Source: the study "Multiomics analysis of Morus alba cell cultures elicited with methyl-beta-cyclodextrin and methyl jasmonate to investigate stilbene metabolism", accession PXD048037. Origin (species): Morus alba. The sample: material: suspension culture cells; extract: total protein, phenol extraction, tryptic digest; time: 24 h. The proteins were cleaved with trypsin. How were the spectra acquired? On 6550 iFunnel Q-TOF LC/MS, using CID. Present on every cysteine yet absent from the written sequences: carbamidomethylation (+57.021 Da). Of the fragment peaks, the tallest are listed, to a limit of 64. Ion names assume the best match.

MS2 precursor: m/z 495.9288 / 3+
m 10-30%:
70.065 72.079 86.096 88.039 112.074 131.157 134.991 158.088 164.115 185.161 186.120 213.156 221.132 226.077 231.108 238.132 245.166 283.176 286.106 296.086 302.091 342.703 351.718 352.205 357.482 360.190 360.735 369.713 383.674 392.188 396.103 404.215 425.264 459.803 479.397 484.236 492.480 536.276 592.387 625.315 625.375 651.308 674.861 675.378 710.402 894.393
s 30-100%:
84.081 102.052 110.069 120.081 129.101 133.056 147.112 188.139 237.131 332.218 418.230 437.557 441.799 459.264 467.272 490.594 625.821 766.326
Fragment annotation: {"y(1)+ +K": 147.11, "y(5)+": 592.39, "y(7)++ +DQ": 418.23, "y(11)++": 625.32, "y(12)++ +V": 674.86, "b(2)+ +HV": 237.13, "b(5)+ +IGE": 536.28, "b(6)+ +D": 651.31, "b(7)+ +D": 766.33, "b(7)++": 383.67, "b(8)+ +Q": 894.39, "y(1)-H2O+": 129.10, "y(6)-NH3++": 352.21, "immonium V": 72.08, "immonium K-NH3": 84.08, "immonium L/I": 86.10, "immonium D": 88.04, "immonium H": 110.07, "immonium F": 120.08}
Sequence: HVIGEDDQFIGKK
Probability correct: 99%
Competing matches: none
Mods: none | Share of listed intensity explained: 41% | Bond coverage: 7 of 12 | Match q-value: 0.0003 | From protein: Triosephosphate isomerase (L484_024951, W9R6S4) | Protein positions: 169-181 | Observed mass: 1484.765 Da | Order not fixed by the main ion series: I3-E5, F9-K12